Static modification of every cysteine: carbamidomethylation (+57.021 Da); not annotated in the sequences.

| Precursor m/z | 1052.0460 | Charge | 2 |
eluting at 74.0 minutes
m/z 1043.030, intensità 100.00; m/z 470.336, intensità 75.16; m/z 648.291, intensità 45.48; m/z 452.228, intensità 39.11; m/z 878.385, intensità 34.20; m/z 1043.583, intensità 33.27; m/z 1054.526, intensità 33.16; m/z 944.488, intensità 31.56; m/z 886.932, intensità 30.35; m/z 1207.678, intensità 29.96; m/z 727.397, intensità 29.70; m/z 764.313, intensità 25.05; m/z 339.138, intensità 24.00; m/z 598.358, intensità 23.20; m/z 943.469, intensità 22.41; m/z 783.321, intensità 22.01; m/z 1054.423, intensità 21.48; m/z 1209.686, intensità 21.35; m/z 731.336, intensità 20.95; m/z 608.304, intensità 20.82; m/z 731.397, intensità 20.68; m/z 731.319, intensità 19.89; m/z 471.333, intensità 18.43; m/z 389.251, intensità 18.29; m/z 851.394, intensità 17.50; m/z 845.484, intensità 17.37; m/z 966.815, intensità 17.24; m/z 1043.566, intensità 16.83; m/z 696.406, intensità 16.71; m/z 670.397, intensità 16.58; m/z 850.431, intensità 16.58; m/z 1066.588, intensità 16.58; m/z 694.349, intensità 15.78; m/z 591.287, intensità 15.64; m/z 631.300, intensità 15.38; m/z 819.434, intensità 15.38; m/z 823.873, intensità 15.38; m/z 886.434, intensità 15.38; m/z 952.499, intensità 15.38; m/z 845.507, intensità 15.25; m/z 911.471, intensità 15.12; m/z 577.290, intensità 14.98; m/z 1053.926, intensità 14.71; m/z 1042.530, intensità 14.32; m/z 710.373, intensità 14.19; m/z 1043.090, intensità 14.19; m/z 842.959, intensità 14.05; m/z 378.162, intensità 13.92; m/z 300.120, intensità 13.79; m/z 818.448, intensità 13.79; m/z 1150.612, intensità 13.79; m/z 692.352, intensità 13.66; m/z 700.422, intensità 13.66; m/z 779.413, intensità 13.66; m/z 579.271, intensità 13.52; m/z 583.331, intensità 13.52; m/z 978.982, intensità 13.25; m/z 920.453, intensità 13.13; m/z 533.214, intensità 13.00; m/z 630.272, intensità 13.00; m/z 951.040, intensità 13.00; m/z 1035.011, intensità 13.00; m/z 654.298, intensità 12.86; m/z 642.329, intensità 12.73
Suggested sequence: ETSTQTTFPHQLFDPLLK - probable
Modifications: none | Formula: C96H147N23O30 | Error: +4.3 ppm | Matched intensity: 28% | Precursor neutral mass: 2102.077 Da
What each peak is:
300.120 b3-H2O
470.336 y4
630.272 b6-H2O
648.291 b6
731.319 b7-H2O
842.959 y14(2+)
845.507 y7
878.385 b8-H2O
978.982 b17(2+)
1043.030 prec-H2O(2+)
1207.678 y10

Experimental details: Derived from Adineta vaga. Sample details: material: whole animal soluble protein extract. Digestion enzyme: trypsin. Instrument: timsTOF Pro.